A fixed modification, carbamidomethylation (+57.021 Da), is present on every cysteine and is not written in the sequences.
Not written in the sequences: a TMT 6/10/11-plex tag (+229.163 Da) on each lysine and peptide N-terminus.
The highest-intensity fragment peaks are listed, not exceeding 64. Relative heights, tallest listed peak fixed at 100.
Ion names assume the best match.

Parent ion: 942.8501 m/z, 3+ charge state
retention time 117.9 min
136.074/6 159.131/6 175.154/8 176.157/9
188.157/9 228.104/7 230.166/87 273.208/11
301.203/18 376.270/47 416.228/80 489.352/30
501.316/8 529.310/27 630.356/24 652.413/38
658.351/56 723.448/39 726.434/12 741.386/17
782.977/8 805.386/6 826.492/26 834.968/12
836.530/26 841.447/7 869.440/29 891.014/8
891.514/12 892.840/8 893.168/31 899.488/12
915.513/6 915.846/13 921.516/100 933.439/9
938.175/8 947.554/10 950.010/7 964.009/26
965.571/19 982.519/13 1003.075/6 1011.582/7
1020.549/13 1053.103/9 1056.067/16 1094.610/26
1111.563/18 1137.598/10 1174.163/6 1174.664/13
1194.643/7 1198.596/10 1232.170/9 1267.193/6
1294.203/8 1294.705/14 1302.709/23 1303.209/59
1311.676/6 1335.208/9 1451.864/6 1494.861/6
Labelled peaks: 376.270: y1 +K | 489.352: y2 +L | 652.413: y3 +Y | 723.448: y4 +A | 836.530: y5 +L | 965.571: y6 +E | 1094.610: y7 +E | 1451.864: y8 +K | 726.434: y8++ | 782.977: y9++ +L | 826.492: y10++ +S | 891.014: y11++ +E | 947.554: y12++ +I | 1011.582: y13++ +Q | 301.203: b1 +A | 416.228: b2 +D | 529.310: b3 +L | 658.351: b4 +E | 805.386: b5 +M(+15.99) | 933.439: b6 +Q | 1003.075: y13-NH3++ | 741.386: b5-CH4SO | 869.440: b6-CH4SO | 982.519: b7-CH4SO | 1111.563: b8-CH4SO | 1198.596: b9-CH4SO | 1311.676: b10-CH4SO | 273.208: a1 | 501.316: a3 | 630.356: a4 | 921.516: precursor-CH4SO+++ | 136.074: imm(Y) | 230.166: whole tag | 891.514: y11++ isotope
ID: ADLEM(+15.99)QIESLKEELAYLK (very high)
Molecular formula: C118[13C]12H215N24[15N]3O39S; Precursor error: -14.9 ppm; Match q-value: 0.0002; Observed mass: 2825.528 Da; Residues the ladder does not order: none

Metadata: Organism of origin: Mus musculus. Experimental condition: run type: fraction series; material: striatum; mixed conditions: vehicle + L-dopa and sitagliptin + L-dopa; fraction: fraction 09. The peptides come from proteins digested with trypsin. These are HCD spectra acquired on Orbitrap Exploris 240.